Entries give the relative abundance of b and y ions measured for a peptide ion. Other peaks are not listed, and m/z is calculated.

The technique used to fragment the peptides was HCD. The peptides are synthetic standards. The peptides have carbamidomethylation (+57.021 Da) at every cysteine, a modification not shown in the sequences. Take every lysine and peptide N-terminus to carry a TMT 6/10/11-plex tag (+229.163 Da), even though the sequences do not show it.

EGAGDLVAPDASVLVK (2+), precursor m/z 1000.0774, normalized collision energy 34
359.213 4 b1
376.276 100 y1
416.234 2 b2
475.344 5 y2
487.271 3 b3
544.293 2 b4
588.428 7 y3
659.320 19 b5
687.497 1 y4
772.404 8 b6
774.529 1 y5
845.566 5 y6
871.472 13 b7
942.509 15 b8
1057.646 11 y8
1128.683 6 y9
1154.589 3 b10
1227.751 2 y10
1340.835 3 y11
1524.811 2 b14

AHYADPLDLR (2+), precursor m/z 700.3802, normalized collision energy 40
175.119 51 y1
288.203 100 y2
301.207 22 b1
394.200 9 b5++
403.230 3 y3
438.266 24 b2
499.269 2 b7++
601.330 11 b3
613.367 51 y5
672.367 6 b4
728.394 1 y6
787.394 23 b5
799.431 2 y7
962.494 1 y8
1099.553 1 y9
1112.557 2 b8
1225.641 2 b9

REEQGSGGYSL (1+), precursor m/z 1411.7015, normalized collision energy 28
386.271 39 b1
515.314 31 b2
644.357 100 b3
772.415 19 b4
829.437 9 b5
916.469 13 b6
973.490 12 b7
1030.511 10 b8
1193.575 11 b9
1280.607 17 b10

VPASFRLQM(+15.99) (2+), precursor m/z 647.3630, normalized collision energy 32
166.053 3 y1
294.112 2 y2
329.239 100 b1
444.269 9 b6++
483.247 2 y8++
497.328 3 b3
500.811 3 b7++
564.840 20 b8++
584.361 8 b4
731.429 5 b5
797.397 3 y6
868.435 2 y7
965.487 99 y8